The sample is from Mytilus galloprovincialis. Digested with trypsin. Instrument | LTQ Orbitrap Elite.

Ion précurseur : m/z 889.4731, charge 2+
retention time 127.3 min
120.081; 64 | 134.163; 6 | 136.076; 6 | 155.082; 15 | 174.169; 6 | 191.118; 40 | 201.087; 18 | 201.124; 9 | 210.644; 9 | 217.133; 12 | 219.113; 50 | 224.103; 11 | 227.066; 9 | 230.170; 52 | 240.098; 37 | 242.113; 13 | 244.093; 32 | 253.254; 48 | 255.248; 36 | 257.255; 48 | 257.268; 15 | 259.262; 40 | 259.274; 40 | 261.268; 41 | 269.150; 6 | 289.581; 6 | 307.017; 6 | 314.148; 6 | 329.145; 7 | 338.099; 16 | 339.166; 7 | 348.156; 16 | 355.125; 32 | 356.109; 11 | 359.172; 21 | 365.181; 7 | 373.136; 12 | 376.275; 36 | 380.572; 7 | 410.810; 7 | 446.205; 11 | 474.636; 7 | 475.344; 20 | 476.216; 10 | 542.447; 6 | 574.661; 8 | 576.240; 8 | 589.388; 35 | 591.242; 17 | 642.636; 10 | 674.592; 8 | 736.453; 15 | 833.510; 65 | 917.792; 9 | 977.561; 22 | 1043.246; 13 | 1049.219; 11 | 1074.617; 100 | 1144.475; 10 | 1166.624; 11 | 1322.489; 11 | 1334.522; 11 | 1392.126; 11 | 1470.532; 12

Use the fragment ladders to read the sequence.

The precursor at m/z 889.4731, charge 2+, has a neutral mass of 1776.932 Da.

y-ion ladder, read starting at the C-terminus, from H2O plus a proton (19.018):
y1 376.275: +357.257 = K(+229.16)
y2 475.344: +99.069 = V
y3 589.388: +114.044 = N
y4 736.453: +147.065 = F
y5 833.510: +97.057 = P
y7 977.561: +144.051 = tentatively G + S, order unknown
y8 1074.617: +97.056 = P
Whole peptide (MH+) minus the last y ion: 703.32 = residues left unassigned

Stepping through the b ions from the N-terminus, beginning from a proton (1.007):
b2 219.113: +218.106 = tentatively A + F, order unknown
b3 348.156: +129.043 = E
b4 476.216: +128.060 = Q
b5 591.242: +115.026 = D

Between the cleavages of b 591.242 and y 1074.617, by the precursor mass: 113.09 = L/I

Putting the steps together: [gap 218.106]EQDLP[gap 144.051]PFNVK[TMT6plex]. This is not a full sequence. L is written for L/I.

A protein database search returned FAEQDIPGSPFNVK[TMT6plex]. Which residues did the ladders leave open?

The gap of 218.106 is FA, calculated 218.106.
The gap of 144.051 is GS, calculated 144.053.
Peptide mass: 1776.925 Da (calculated).

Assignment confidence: very strong
What each peak is:
m/z 120.081: imm. F
m/z 191.118: a2
m/z 219.113: b2
m/z 224.103: int(PGS-H2O)
m/z 230.170: cleaved tag
m/z 242.113: int(PGS)
m/z 329.145: int(AEQ)
m/z 339.166: int(PGSP)
m/z 348.156: b3
m/z 355.125: int(EQD-H2O)
m/z 359.172: int(PFN)
m/z 373.136: int(EQD)
m/z 376.275: y1
m/z 446.205: int(SPFN)
m/z 475.344: y2
m/z 476.216: b4
m/z 589.388: y3
m/z 591.242: b5
m/z 736.453: y4
m/z 833.510: y5
m/z 977.561: y7
m/z 1074.617: y8